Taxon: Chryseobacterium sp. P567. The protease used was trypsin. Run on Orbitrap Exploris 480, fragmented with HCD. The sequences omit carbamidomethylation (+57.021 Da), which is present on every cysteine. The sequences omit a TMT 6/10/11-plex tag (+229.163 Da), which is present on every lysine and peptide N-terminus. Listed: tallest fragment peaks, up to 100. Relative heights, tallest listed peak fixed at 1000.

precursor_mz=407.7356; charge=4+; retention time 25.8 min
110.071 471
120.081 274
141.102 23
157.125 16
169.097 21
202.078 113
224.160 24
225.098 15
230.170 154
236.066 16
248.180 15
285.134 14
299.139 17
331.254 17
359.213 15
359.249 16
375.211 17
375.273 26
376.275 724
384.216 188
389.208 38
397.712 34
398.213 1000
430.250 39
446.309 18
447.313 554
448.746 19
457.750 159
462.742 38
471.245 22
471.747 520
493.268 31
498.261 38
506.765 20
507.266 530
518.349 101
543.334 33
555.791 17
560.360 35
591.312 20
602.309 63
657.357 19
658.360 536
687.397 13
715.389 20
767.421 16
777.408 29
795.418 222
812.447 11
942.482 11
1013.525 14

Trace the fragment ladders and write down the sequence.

Converting the precursor at m/z 407.7356 (4+) to neutral mass gives 1626.913 Da.

y series, read from the C-terminus, starting from water plus a proton (19.018):
y1 376.275: +357.257 = K(+229.16)
y2 447.313: +71.038 = A
y3 518.349: +71.036 = A
From the final y ion to the full peptide (MH+): 1109.57 = unidentified residues

In the b series, reading runs from the N-terminus and begins at a proton (1.007):
b1 359.213: +358.206 = E with the terminal +229.16
b2 430.250: +71.037 = A
b3 543.334: +113.084 = L/I
b4 658.360: +115.026 = D
b5 795.418: +137.058 = H
b6 942.482: +147.064 = F
b7 1013.525: +71.043 = A

Given the precursor mass, the b ion at 1013.525 and the y ion at 518.349 break bonds that are 97.05 apart: P

For the matched peptide, EAIDHFAPAAK, the calculated mass is 1626.914 Da. Caveat: nothing in these steps tells L from I.

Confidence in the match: 0.99
Interpreted peaks: 398.213 is b5++ | 376.275 is y1 | 447.313 is y2 | 658.360 is b4 | 507.266 is b7++ | 471.747 is b6++ | 110.071 is imm. H | 120.081 is imm. F | 795.418 is b5 | 230.170 is whole tag | 518.349 is y3 | 430.250 is b2 | 389.208 is b5-H2O++ | 498.261 is b7-H2O++ | 462.742 is b6-H2O++ | 543.334 is b3 | 777.408 is b5-H2O | 224.160 is y2++ | 141.102 is int. AP-CO | 169.097 is int. AP | 591.312 is b9++ | 555.791 is b8++ | 767.421 is a5 | 359.249 is y1-NH3 | 359.213 is b1 | 1013.525 is b7 | 285.134 is int. HF | 942.482 is b6